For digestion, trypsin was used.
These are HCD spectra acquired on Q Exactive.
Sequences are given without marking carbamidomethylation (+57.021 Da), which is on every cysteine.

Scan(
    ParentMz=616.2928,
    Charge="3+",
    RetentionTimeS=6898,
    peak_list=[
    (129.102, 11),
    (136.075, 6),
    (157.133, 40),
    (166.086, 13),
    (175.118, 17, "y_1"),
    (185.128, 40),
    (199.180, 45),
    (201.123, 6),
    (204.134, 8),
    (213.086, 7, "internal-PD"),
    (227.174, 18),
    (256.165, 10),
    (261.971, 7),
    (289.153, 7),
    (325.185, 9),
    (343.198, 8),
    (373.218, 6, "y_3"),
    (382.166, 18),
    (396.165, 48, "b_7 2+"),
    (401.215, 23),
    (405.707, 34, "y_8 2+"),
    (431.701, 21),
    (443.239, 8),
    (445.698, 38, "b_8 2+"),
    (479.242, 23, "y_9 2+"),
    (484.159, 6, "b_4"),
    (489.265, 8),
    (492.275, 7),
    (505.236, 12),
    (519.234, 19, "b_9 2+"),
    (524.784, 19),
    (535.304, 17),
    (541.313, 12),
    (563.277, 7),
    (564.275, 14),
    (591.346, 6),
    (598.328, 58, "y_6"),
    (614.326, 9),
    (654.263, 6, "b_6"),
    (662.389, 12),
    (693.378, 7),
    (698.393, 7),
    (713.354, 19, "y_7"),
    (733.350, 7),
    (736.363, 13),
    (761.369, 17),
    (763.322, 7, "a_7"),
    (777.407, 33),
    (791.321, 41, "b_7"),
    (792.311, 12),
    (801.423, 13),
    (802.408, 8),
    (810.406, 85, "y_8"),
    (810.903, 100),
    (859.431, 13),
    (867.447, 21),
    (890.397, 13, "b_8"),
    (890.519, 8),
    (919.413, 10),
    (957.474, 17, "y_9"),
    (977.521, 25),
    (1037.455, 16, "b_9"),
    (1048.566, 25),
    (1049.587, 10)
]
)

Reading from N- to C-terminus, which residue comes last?
It is arginine (R).

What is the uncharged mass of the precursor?
The neutral mass is 1845.857 Da, from (m/z − 1.00728) × 3.

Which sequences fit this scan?
CDAHLGHVFPDGPAPTR (confidence 99%)

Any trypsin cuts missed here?
None.

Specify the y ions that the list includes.
y1, y3, y6, y7, y8 and y9.

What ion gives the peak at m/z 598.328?
Identity of m/z 598.328: y_6 - the last 6 residues (GPAPTR), charge 1+.

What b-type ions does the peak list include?
b4, b6, b7, b8 and b9.